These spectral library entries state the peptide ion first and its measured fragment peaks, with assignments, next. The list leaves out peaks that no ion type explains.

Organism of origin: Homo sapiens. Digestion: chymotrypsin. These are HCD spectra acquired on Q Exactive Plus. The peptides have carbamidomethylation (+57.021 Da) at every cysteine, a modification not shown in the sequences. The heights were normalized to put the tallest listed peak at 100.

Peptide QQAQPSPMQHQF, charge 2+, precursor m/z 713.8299
101.071 ... 22 (a1+)
110.072 ... 20 (Imm-H)
185.092 ... 4 (internal PS)
200.103 ... 28 (internal QA)
239.114 ... 23 (b2-H2O+)
240.098 ... 73 (b2-NH3+)
257.124 ... 27 (b2+)
266.125 ... 17 (internal QH)
276.134 ... 12 (y2-H2O+)
277.117 ... 9 (y2-NH3+)
294.145 ... 8 (y2+)
310.151 ... 16 (b3-H2O+)
311.134 ... 58 (b3-NH3+)
328.161 ... 45 (b3+)
357.157 ... 8 (internal PMQ)
394.182 ... 8 (y6++)
431.204 ... 35 (y3+)
438.209 ... 35 (b4-H2O+)
439.194 ... 14 (b4-NH3+)
456.220 ... 9 (b4+)
486.221 ... 8 (y8++)
494.217 ... 6 (internal PMQH)
541.247 ... 15 (y9-H2O++)
542.237 ... 7 (y4-NH3+)
558.255 ... 6 (b10-H2O++)
559.260 ... 8 (y4+)
678.303 ... 19 (internal PSPMQH)
704.823 ... 21 (precursor-H2O++)
770.329 ... 6 (y6-NH3+)
787.355 ... 52 (y6+)
850.387 ... 5 (b8-H2O+)
874.386 ... 11 (y7+)
953.431 ... 7 (y8-H2O+)
954.415 ... 11 (y8-NH3+)
971.439 ... 100 (y8+)
978.441 ... 13 (b9-H2O+)
1081.481 ... 5 (y9-H2O+)
1082.474 ... 14 (y9-NH3+)
1115.508 ... 5 (b10-H2O+)
1170.535 ... 18 (y10+)
Posterior probability: 0.99